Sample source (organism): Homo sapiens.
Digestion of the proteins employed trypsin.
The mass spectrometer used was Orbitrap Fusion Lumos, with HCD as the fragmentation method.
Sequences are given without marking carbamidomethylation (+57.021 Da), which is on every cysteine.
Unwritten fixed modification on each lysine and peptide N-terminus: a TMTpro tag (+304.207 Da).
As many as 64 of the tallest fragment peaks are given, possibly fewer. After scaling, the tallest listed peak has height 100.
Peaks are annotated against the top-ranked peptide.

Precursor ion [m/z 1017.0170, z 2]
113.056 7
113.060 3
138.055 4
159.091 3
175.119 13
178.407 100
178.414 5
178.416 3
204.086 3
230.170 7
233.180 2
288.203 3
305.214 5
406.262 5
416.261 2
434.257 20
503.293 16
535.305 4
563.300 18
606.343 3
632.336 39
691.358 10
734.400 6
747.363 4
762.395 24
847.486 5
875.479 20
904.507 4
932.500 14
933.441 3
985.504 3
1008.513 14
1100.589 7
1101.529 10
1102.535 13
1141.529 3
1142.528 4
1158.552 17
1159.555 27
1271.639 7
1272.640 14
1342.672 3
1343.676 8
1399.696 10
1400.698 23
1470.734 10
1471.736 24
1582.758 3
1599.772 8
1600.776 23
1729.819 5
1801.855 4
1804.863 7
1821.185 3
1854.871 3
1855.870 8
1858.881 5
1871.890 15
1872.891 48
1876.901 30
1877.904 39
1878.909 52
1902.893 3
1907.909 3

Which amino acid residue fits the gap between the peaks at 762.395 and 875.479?
Here the gap is 113.084, a match for leucine or isoleucine (L/I) with its residue mass of 113.084.

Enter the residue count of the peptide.
It has 16 residues.

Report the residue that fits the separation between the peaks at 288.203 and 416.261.
The gap equals 128.058 and corresponds to glutamine (Q), which has a residue mass of 128.059.

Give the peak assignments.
{"y5+": 632.336, "b5+": 762.395, "b1+": 434.257, "b6+": 875.479, "b2+": 563.300, "y10+": 1158.552, "y4+": 503.293, "b7+": 932.500, "y1+": 175.119, "y9+ isotope": 1102.535, "y9+": 1101.529, "b4+": 691.358, "y13+": 1399.696, "y14+": 1470.734, "y15+": 1599.772, "b9+": 1100.589, "y11+": 1271.639, "a5+": 734.400, "a6+": 847.486, "whole tag": 305.214, "a1+": 406.262, "y6+": 747.363, "a2+": 535.305, "y10-NH3+ isotope": 1142.528, "a7+": 904.507, "y12+": 1342.672, "y10-NH3+": 1141.529, "a3+": 606.343, "y7+": 933.441, "W immonium": 159.091, "y2+": 288.203, "y15-NH3+": 1582.758, "y3+": 416.261}

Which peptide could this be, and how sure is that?
1) EEAGALGPAWDESQLR 0.99

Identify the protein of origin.
Hypoxia-inducible factor 1-alpha inhibitor (HIF1AN, Q9NWT6), residues 18 to 33.

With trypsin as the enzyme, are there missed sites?
Zero missed sites.